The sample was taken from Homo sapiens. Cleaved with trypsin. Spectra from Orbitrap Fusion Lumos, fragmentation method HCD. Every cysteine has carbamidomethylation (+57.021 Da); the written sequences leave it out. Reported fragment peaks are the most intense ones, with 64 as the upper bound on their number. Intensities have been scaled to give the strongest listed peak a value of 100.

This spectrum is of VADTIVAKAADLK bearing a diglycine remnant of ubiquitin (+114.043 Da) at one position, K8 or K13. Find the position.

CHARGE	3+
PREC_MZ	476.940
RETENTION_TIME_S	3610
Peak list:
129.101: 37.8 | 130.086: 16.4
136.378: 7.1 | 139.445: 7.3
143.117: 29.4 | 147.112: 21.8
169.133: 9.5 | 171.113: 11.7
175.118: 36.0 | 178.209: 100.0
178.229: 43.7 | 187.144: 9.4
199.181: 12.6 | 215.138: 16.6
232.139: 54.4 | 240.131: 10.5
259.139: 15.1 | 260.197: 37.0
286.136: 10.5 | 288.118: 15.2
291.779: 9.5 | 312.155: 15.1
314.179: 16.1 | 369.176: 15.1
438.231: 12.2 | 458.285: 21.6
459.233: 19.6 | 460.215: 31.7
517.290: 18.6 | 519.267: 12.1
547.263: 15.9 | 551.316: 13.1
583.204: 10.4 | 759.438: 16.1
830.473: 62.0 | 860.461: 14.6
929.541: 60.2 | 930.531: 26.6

Supporting ion data: y1 at 147.112, y2 at 260.197 and y5 at 517.290. Fit: K8, not K13. Site: K8. Peptide: VADTIVAK[GG]AADLK.

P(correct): 0.99
Ion assignments:
830.47: y7
929.54: y8
129.10: y1-H2O
260.20: y2
143.12: a2
147.11: y1
517.29: y5
130.09: y1-NH3
759.44: y6
288.12: int ADT
369.18: b4-H2O
171.11: b2
286.14: b3